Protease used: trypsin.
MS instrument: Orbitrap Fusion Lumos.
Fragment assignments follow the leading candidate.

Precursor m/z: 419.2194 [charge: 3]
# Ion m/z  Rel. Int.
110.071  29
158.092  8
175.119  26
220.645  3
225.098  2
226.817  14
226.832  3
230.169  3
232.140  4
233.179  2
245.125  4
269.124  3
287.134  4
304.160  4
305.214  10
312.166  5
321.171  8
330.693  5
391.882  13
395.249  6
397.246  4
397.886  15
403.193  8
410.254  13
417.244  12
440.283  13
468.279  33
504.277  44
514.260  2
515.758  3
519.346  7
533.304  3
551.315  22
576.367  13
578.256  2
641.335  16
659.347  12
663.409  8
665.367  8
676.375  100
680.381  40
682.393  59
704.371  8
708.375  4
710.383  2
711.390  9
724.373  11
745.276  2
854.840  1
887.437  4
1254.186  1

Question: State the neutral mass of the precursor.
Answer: Subtract 1.00728 from the m/z and multiply the result by 3: 1254.636 Da.

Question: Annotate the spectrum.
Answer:
y1 +R 175.119
y2 +E 304.160
y3 +L 417.244
y4 +S 504.277
y5 +H 641.335
y5(2+) 321.171
b1 +[TMTpro]-Y 468.279
y1-NH3 158.092
y2-NH3 287.134
y5-H2O(2+) 312.166
b2-CH4SO 551.315
a1 440.283
a3 724.373
prec-CH4SO(3+) 397.886
imm H 110.071
intact tag 305.214

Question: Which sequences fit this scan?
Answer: [TMTpro]-YM[Oxidation]HSLER 99%

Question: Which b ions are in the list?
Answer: b1.

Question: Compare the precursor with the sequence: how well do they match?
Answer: With a calculated m/z of 419.2190, the error comes to +1.0 ppm.

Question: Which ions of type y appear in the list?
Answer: y1, y2, y3, y4 and y5.